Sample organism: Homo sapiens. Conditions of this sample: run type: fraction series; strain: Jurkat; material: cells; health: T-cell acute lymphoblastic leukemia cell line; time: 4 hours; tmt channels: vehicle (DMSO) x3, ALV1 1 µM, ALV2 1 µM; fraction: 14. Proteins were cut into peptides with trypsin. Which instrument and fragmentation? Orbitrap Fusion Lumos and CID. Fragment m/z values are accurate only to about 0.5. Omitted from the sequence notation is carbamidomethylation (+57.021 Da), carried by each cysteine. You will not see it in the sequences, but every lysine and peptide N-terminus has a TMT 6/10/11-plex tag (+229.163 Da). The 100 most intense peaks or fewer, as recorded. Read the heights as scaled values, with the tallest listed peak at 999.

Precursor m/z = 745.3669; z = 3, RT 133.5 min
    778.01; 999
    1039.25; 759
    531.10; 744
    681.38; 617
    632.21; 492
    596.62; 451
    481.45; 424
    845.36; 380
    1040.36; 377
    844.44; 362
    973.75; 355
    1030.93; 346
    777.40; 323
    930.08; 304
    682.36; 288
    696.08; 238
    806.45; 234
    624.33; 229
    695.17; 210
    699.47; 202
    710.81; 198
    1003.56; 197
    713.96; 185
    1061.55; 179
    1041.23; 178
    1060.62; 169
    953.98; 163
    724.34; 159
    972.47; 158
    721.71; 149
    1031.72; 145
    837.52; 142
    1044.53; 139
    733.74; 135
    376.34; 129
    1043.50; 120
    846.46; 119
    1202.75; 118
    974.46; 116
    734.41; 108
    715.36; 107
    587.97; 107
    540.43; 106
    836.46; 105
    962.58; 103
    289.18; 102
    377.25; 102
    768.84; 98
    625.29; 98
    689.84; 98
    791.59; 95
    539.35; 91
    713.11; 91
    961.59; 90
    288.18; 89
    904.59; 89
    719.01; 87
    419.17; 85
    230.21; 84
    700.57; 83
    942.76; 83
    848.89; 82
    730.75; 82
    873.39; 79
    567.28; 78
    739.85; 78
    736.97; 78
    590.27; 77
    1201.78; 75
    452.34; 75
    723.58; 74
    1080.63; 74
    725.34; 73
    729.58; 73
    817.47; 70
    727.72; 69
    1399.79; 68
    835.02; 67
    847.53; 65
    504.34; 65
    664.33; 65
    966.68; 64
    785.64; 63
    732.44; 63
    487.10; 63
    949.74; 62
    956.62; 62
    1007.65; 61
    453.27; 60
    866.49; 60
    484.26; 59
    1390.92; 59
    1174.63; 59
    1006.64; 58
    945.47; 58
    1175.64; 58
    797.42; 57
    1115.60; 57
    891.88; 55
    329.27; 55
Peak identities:
452.34 → y3
481.45 → b8²⁺
531.10 → b9²⁺
567.28 → y4
587.97 → y10²⁺
596.62 → b10²⁺
624.33 → y5
625.29 → y5 isotope
632.21 → b11²⁺
664.33 → y6-NH3
681.38 → y6
682.36 → y6 isotope
696.08 → b12²⁺
734.41 → b5
777.40 → b13²⁺
791.59 → b6
844.44 → y7
904.59 → b7
961.59 → b8
972.47 → y8
1030.93 → b18²⁺
1043.50 → y9
1060.62 → b9
1390.92 → b12
Likeliest peptide: QAAAYGLGVMAQYGGDNYR
Probability: 0.99
Runners-up: n/a
Chemical formula: C95[13C]4H149N26[15N]O30S
Monoisotopic mass: 2233.0789 Da
Bond coverage: 13 of 18
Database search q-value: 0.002
Species: Homo sapiens
Precursor neutral mass: 2233.079 Da
Order taken from the database: Q1-Y5, N17-Y18